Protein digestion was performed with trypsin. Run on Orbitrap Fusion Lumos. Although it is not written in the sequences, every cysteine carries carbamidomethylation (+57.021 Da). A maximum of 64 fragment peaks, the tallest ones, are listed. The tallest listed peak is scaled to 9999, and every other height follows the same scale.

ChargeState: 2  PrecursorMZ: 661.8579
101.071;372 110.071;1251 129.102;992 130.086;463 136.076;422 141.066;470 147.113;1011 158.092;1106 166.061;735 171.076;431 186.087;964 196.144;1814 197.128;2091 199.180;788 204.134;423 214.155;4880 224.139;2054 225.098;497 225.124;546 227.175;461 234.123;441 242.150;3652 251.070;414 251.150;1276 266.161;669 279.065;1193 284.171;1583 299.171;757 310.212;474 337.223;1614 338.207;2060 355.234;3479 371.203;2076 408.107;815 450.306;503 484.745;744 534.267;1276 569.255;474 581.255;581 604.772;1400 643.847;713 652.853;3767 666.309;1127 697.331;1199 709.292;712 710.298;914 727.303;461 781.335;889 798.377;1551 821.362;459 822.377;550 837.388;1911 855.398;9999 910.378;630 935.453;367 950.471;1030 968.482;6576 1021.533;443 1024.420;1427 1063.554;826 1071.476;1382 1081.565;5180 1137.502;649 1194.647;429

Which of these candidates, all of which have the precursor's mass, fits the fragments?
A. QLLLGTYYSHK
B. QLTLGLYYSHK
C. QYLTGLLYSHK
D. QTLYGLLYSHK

Best fit: A
b and y ions matched in the spectrum: 13 for A, 8 for B, 5 for C and 5 for D.

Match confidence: almost certain, 99%
Peak labels: y7+ = 855.398, y8+ = 968.482, y9+ = 1081.565, a2+ = 214.155, precursor-H2O++ = 652.853, b2+ = 242.150, b3+ = 355.234, y3+ = 371.203, b3-NH3+ = 338.207, b2-H2O+ = 224.139, y7-H2O+ = 837.388, b3-H2O+ = 337.223, y2+ = 284.171, y6+ = 798.377, y4+ = 534.267, imm(H) = 110.071, y5+ = 697.331, y8-H2O+ = 950.471, y1+ = 147.113, y1-H2O+ = 129.102, y9-H2O+ = 1063.554, internal LL-CO = 199.180, y8++ = 484.745, y2-H2O+ = 266.161, b2-NH3+ = 225.124, b4-H2O+ = 450.306, internal SH = 225.098, y1-NH3+ = 130.086, internal LL = 227.175, b9-H2O+ = 1021.533, y10+ = 1194.647, imm(Y) = 136.076, a1+ = 101.071
Probable second peptide in the scan: NALNEAEGDFDK (2+, m/z 661.80): b2+ = 186.087, b3+ = 299.171, y5+ = 581.255, y6+ = 710.298, y7+ = 781.335, y8+ = 910.378, y9+ = 1024.420, y10+ = 1137.502